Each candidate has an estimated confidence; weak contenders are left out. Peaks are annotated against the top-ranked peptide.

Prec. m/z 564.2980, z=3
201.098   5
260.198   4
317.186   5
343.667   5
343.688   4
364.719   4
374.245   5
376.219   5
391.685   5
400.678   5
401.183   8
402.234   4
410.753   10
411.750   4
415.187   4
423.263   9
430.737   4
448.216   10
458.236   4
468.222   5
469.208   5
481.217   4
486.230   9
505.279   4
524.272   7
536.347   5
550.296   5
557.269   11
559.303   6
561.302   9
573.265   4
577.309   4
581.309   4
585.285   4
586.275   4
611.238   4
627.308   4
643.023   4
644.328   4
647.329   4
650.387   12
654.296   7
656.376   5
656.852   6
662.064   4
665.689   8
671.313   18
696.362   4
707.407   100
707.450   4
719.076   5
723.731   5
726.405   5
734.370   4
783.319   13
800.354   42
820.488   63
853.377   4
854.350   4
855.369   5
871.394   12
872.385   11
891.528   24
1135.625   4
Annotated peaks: no assignments
Proposed sequence: unassigned

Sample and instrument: Proteins were cut into peptides with trypsin. Spectra were acquired on timsTOF Pro.